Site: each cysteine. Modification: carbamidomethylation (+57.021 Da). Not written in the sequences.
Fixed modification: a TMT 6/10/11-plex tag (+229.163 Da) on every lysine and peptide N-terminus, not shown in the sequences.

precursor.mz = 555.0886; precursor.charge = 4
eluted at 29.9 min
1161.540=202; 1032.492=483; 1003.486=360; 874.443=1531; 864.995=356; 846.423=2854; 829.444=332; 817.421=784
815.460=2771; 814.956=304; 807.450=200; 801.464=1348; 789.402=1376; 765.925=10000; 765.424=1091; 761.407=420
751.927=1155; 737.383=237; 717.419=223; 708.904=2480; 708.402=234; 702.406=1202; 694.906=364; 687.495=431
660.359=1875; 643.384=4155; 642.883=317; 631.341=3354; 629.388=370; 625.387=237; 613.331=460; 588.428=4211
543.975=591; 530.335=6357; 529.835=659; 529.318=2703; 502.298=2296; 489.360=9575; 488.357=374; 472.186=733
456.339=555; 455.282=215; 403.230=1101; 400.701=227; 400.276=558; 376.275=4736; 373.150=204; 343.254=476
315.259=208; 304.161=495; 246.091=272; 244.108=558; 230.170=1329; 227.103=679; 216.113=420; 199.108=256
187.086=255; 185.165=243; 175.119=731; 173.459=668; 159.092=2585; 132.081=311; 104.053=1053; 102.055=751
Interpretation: ILMDKPEMNVVLK (0.99)
Modified residues: only the fixed ones | Elemental formula: C92[13C]12H180N19[15N]3O25S2 | Error: +0.4 ppm | Explained intensity: 60% | Cleavages seen: 10 of 12 | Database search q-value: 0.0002 | Protein match: Puromycin-sensitive aminopeptidase (NPEPPS, P55786) | Residues: 559-571 | Order taken from the database: M3-D4, P6-E7
Identified fragments: 376.275 y1; 489.360 y2; 588.428 y3; 687.495 y4; 343.254 b1; 456.339 b2; 702.406 b4; 530.335 b5^2; 643.384 b7^2; 708.904 b8^2; 765.925 b9^2; 815.460 b10^2; 864.995 b11^2; 315.259 a1; 199.108 int. PE-CO; 227.103 int. PE; 246.091 int. MN; 472.186 int. PEMN; 717.419 int. LMDK; 102.055 imm. E; 104.053 imm. M; 230.170 intact tag

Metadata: Sample from Homo sapiens. Conditions of this sample: material: sperm from semen; clinical group: normal. The sample was digested using trypsin. Peptides were fragmented with HCD and the spectra were recorded on Orbitrap Fusion.